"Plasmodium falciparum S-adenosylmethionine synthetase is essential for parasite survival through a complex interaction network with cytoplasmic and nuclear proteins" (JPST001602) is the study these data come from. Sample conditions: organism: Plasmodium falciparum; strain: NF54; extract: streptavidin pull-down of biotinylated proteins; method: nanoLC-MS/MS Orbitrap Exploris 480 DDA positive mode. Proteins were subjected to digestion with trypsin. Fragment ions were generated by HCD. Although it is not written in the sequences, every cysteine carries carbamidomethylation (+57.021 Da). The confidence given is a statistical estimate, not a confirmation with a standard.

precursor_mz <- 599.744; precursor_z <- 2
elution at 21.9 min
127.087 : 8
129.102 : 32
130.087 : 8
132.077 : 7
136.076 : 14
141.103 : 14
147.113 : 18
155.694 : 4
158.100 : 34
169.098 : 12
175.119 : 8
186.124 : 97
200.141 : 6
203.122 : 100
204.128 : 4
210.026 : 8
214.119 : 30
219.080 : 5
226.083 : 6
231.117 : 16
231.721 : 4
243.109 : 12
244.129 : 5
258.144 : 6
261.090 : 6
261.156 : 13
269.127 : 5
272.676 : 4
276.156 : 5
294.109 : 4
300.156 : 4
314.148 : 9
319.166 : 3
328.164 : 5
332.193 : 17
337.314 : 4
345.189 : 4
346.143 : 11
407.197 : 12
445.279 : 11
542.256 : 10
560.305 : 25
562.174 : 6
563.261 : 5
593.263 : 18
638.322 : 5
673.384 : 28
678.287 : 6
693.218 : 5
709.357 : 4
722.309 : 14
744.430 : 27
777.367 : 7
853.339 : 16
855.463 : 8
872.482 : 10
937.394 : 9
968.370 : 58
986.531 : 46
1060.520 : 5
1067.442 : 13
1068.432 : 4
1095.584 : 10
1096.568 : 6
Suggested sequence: MVDMEGEMEK
Chance of being right: 99%
Other candidates: none
Modified residues: none | Molecular formula: C47H79N11O19S3 | Share of listed intensity explained: 35% | Cleavages seen: 8 of 9 | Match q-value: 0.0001
Peak assignments: y1-H2O+ 129.102 | y1-NH3+ 130.087 | y1+ 147.113 | a2+ 203.122 | b2+ 231.117 | y2-H2O+ 258.144 | y2+ 276.156 | b3+ 346.143 | y3+ 407.197 | y5+ 593.263 | y6+ 722.309 | y7+ 853.339 | y8+ 968.370 | y9+ 1067.442
Looks chimeric with: NVNQAIDIANK/2 at m/z 600.32, with b2+ 214.119 | y2+ 261.156 | b3+ 328.164 | y3+ 332.193 | y4+ 445.279 | y5+ 560.305 | y7+ 744.430 | y8+ 872.482 | y9+ 986.531